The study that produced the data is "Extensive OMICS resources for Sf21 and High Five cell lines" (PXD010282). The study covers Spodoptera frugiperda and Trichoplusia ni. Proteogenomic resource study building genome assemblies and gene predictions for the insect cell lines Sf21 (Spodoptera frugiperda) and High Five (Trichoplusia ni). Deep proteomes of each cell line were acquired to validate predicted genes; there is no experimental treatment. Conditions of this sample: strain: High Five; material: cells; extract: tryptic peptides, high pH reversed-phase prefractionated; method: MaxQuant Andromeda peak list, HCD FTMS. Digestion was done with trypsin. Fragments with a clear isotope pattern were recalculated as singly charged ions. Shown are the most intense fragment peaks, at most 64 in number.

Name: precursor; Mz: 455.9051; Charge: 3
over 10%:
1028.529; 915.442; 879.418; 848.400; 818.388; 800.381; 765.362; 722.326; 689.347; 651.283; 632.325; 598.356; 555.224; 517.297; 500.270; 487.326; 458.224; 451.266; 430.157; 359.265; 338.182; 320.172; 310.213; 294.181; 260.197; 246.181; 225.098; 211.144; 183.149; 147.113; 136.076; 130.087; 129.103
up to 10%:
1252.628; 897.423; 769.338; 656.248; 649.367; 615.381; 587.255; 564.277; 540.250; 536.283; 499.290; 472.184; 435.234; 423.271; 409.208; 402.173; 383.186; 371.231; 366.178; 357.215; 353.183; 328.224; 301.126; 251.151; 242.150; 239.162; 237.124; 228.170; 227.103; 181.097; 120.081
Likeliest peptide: ISHLPEGDQEIK (99%)
Mods: none
Mass error: -0.1 ppm
Bond coverage: 9 of 11
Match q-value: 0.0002
Taxon: Trichoplusia ni
Observed mass: 1364.693 Da
Residues the ladder does not order: S2-H3, Q9-E10
Peak annotations:
* 147.113 = y1 +K
* 260.197 = y2 +I
* 517.297 = y4 +QE
* 632.325 = y5 +D
* 689.347 = y6 +G
* 818.388 = y7 +E
* 915.442 = y8 +P
* 458.224 = y8(2+)
* 1028.529 = y9 +L
* 1252.628 = y11 +SH
* 338.182 = b3 +ISH
* 451.266 = b4 +L
* 129.103 = y1-H2O
* 130.087 = y1-NH3
* 371.231 = y3-H2O
* 499.290 = y4-H2O
* 500.270 = y4-NH3
* 800.381 = y7-H2O
* 897.423 = y8-H2O
* 320.172 = b3-H2O
* 423.271 = a4
* 183.149 = internal-LP-CO
* 211.144 = internal-LP
* 225.098 = internal-SH
* 227.103 = internal-PE
* 251.151 = internal-HL
* 430.157 = internal-EGDQ
* 435.234 = internal-SHLP
* 656.248 = internal-PEGDQE